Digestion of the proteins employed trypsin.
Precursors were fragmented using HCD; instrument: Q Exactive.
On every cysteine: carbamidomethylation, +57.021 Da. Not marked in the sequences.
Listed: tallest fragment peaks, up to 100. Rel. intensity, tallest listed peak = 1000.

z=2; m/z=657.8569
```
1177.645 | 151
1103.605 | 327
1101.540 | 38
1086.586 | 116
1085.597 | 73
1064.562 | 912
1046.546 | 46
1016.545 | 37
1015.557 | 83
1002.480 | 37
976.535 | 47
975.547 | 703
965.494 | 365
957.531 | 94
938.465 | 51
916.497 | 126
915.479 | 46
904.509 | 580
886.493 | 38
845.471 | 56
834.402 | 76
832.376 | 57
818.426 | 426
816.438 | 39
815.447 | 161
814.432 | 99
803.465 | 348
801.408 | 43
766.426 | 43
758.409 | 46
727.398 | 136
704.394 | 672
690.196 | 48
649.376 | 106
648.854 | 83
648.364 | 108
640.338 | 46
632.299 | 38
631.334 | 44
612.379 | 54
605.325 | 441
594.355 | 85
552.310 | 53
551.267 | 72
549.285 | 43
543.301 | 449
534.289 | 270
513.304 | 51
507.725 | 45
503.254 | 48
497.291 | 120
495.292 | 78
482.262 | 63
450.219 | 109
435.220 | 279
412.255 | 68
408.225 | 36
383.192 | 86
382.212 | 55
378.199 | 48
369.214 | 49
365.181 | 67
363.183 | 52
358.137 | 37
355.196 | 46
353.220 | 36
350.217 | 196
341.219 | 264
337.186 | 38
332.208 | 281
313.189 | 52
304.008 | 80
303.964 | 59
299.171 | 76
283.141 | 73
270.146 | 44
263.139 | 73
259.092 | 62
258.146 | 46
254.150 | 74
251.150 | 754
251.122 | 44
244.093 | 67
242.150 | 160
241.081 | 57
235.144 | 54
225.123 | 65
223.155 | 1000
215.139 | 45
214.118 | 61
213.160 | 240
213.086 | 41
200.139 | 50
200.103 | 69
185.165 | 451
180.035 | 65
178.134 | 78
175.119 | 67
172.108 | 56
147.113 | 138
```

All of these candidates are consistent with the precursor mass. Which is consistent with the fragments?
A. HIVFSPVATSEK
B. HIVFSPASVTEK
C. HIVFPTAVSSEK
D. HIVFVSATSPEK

C

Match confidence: confident, 99%
Fragment annotation: 223.16: a2 | 1064.56: y10 | 251.15: b2 | 818.43: y8 | 965.49: y9 | 332.21: b3-H2O | 350.22: b3 | 1177.65: y11 | 147.11: y1 | 497.29: b4 | 450.22: y4 | 648.85: parent-H2O^2 | 363.18: y3 | 369.21: internal PTAV | 258.15: y2-H2O | 1046.55: y10-H2O | 270.15: internal PTA | 766.43: b7 | 549.29: y5
Likely also present: VLQATVVAVGSGSK (2+), giving 213.16: b2 | 341.22: b3 | 378.20: y4 | 412.26: b4 | 435.22: y5 | 513.30: b5 | 534.29: y6 | 605.33: y7 | 704.39: y8 | 803.47: y9 | 904.51: y10 | 975.55: y11 | 1103.61: y12